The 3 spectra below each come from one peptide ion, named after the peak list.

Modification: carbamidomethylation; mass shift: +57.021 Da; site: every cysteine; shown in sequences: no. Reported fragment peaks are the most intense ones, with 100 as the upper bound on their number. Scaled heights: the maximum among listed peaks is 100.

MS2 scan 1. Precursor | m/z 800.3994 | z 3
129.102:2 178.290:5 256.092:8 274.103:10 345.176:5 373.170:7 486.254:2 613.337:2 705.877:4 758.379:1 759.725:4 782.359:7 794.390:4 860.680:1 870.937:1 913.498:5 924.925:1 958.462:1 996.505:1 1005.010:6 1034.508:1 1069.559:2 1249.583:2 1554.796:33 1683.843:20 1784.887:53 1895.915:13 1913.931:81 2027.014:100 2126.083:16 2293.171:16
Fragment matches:
758.379 → y6
1069.559 → y9
613.337 → y10^2
705.877 → y12^2
1554.796 → y14
1683.843 → y15
1784.887 → y16
1913.931 → y17
2027.014 → y18
2126.083 → y19
274.103 → b3
373.170 → b4
486.254 → b5
1895.915 → y17-H2O
1005.010 → y18-H2O^2
256.092 → b3-H2O
345.176 → a4
794.390 → parent-H2O^3
Sequences that fit: {"GSEVLETEGSGQRPTLTTFFSR": 0.90}
Modifications: none
Backbone bonds with an ion: 10 of 21
Protein's organism: Mus musculus
Neutral mass: 2398.176 Da

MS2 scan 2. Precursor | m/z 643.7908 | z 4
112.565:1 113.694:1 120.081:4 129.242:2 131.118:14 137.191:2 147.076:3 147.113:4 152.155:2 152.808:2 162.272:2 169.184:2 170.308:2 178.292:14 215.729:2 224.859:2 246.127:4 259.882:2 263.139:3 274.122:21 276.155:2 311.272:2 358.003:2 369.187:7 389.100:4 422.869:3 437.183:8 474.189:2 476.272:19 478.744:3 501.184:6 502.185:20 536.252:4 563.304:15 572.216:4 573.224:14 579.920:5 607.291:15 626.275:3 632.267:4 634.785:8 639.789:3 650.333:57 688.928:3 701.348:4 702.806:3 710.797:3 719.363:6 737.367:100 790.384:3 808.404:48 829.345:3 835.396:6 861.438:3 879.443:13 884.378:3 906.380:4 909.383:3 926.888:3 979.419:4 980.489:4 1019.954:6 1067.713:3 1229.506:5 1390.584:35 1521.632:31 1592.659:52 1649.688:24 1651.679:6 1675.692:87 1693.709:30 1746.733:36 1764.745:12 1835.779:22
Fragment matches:
147.113 → y1
276.155 → y2
476.272 → y4
563.304 → y5
650.333 → y6
737.367 → y7
369.187 → y7^2
808.404 → y8
879.443 → y9
926.888 → y17^2
274.122 → b2
437.183 → b3
536.252 → b4
607.291 → b5
1693.709 → b14
1764.745 → b15
1835.779 → b16
719.363 → y7-H2O
861.438 → y9-H2O
1675.692 → b14-H2O
1746.733 → b15-H2O
246.127 → a2
263.139 → YV internal
120.081 → immonium F
Sequences that fit: {"LCYVALGFEQEMAT[Phospho]AASSSSLEK": 0.98}
Modifications: phosphorylation on T14
Backbone bonds with an ion: 13 of 22
Protein's organism: Mus musculus
Neutral mass: 2571.134 Da

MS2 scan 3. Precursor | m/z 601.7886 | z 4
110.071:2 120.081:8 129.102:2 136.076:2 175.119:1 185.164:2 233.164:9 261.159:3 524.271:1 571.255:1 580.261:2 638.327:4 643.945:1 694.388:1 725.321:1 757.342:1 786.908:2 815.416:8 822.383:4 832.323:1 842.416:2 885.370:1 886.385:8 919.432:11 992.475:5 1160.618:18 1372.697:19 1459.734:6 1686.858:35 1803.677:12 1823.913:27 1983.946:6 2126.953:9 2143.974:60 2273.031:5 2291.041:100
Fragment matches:
175.119 → y1
524.271 → y8^2
1160.618 → y9
638.327 → y10^2
1372.697 → y11
1459.734 → y12
786.908 → y13^2
815.416 → y14^2
1686.858 → y15
1823.913 → y16
1983.946 → y17
992.475 → y17^2
2143.974 → y18
2291.041 → y19
261.159 → b2
832.323 → b7
2126.953 → y18-NH3
2273.031 → y19-H2O
233.164 → a2
110.071 → immonium H
120.081 → immonium F
Sequences that fit: {"IFCCHGGLSPDLQSMEQIRR": 0.99}
Modifications: only the fixed ones
Backbone bonds with an ion: 13 of 19
Neutral mass: 2403.125 Da

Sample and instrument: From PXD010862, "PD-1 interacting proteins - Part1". Species: Mus musculus. Enzymatic digestion was performed using trypsin. Mass spectrometer: Orbitrap Fusion Lumos. Processing: isotope clusters collapsed and converted to charge 1; other peaks left as measured.